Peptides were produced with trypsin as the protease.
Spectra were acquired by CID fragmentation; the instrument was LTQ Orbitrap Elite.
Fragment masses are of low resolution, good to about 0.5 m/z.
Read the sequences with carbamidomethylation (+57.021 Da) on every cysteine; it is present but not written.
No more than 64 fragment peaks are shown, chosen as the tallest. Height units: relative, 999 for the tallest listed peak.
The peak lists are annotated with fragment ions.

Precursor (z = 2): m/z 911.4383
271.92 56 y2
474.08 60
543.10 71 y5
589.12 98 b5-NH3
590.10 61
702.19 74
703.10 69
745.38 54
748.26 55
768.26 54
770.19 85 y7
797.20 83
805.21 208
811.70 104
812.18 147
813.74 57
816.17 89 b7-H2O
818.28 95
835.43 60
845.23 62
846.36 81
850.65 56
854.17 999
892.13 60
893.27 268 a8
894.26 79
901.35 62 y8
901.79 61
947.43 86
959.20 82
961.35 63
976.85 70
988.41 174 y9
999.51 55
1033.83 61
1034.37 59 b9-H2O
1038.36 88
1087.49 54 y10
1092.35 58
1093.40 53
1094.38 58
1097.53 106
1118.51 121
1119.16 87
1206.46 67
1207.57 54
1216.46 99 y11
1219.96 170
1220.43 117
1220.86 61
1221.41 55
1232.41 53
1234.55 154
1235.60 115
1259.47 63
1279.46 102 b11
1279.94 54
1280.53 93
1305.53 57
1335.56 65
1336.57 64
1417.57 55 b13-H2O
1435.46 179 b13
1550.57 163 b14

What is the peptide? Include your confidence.
FDETIEVSMNLGVDPR (confident)

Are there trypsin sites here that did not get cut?
It has none.

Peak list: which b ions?
b11, b13 and b14.

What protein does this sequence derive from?
Large ribosomal subunit protein uL1 (rplA, B5ZYS4, Rhizobium leguminosarum), residues 36 to 51 (shared; other genes: 1).